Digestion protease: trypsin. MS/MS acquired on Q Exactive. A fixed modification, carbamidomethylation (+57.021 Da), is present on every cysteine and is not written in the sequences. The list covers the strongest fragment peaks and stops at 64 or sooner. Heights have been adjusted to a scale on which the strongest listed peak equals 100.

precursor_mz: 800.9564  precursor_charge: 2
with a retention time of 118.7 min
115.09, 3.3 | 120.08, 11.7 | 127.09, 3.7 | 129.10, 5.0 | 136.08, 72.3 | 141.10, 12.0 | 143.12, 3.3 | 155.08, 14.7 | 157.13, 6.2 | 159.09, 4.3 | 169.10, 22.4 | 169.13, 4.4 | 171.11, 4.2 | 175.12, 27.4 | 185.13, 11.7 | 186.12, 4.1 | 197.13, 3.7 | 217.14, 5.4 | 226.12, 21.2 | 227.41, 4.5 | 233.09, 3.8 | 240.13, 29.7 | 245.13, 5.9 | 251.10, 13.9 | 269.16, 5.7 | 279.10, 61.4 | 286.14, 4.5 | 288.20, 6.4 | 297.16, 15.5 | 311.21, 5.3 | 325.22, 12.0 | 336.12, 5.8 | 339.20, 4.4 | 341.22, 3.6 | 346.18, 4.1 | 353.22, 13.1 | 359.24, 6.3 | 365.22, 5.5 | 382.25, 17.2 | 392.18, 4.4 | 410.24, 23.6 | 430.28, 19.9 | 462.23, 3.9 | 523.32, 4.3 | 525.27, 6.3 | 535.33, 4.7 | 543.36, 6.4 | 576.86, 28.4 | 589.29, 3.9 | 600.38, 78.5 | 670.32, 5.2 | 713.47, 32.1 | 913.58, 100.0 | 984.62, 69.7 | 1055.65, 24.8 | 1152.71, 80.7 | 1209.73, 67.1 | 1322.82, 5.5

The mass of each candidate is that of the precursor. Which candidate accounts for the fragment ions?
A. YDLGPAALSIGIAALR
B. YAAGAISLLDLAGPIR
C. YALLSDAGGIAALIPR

Answer: A
Match counts for b and y ions: 16 for A, 2 for B and 1 for C.

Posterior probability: 99%
Fragment annotation: 913.58 [y9] | 1152.71 [y12] | 600.38 [y6] | 136.08 [immonium Y] | 984.62 [y10] | 1209.73 [y13] | 279.10 [b2] | 713.47 [y7] | 240.13 [int(PAA)] | 576.86 [y12(2+)] | 175.12 [y1] | 1055.65 [y11] | 169.10 [int(PA)] | 226.12 [int(GPA)] | 430.28 [y4] | 297.16 [int(GPAA)] | 155.08 [int(GP)] | 251.10 [a2] | 353.22 [int(PAAL)] | 141.10 [int(PA-CO)] | 185.13 [int(AL)] | 288.20 [y2] | 543.36 [y5] | 359.24 [y3] | 157.13 [int(AL-CO)] | 1322.82 [y14] | 670.32 [b7-H2O] | 286.14 [int(DLG)] | 392.18 [b3] | 339.20 [int(LGPA)] | 171.11 [int(LG)] | 127.09 [int(GP-CO)] | 143.12 [int(LG-CO)]